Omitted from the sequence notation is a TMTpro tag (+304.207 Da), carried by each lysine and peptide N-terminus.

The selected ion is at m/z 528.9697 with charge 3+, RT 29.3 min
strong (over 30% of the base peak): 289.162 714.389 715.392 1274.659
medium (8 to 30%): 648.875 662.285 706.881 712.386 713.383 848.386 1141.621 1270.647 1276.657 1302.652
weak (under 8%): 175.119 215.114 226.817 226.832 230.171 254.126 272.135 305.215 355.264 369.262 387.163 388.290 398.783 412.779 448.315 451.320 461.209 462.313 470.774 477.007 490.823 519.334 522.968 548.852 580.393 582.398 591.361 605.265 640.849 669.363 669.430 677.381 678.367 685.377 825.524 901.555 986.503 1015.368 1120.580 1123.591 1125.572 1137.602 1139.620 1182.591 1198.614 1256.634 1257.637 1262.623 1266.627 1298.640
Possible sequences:
  KSVGGSGDGGR	secure, 99%
PTMs: only the fixed ones
Formula: C53[13C]14H115N17[15N]4O22
Mass error: -0.2 ppm
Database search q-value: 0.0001
Measured neutral mass: 1583.887 Da
Identified fragments: 175.119 -> y1, 215.114 -> y2-NH3, 272.135 -> y3-NH3, 289.162 -> y3, 305.215 -> intact tag, 369.262 -> b1++, 387.163 -> y4-NH3, 412.779 -> b2++, 461.209 -> y5, 462.313 -> b3++, 490.823 -> b4++, 519.334 -> b5++, 522.968 -> prec-H2O+++, 591.361 -> b7++, 605.265 -> y7, 648.875 -> b8++, 662.285 -> y8, 677.381 -> b9++, 848.386 -> y10

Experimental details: The proteins were cleaved with trypsin. Measured on Orbitrap Fusion Lumos.